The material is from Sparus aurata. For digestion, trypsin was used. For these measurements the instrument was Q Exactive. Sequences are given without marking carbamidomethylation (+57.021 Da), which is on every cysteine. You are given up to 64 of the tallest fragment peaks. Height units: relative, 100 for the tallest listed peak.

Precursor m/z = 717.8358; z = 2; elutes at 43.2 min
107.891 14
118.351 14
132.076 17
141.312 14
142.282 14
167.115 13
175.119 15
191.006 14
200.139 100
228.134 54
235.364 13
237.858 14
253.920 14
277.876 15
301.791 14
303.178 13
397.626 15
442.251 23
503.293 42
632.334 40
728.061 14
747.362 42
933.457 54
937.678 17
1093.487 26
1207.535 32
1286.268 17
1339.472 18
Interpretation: NINCSVDESLQR - 99%
Mods: only the fixed ones; Theoretical neutral mass: 1433.6569 Da; Error: +0.1 ppm; Matched intensity: 60%; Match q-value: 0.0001; Taxon: Sparus aurata; Residues whose order the peaks leave open: N1-I2, S5-V6, S9-L10
Peak assignments:
107.891 14 none
118.351 14 none
132.076 17 none
141.312 14 none
142.282 14 none
167.115 13 none
175.119 15 y1+
191.006 14 none
200.139 100 a2+
228.134 54 b2+
235.364 13 none
237.858 14 none
253.920 14 none
277.876 15 none
301.791 14 none
303.178 13 y2+
397.626 15 none
442.251 23 none
503.293 42 y4+
632.334 40 y5+
728.061 14 none
747.362 42 y6+
933.457 54 y8+
937.678 17 none
1093.487 26 y9+
1207.535 32 y10+
1286.268 17 none
1339.472 18 none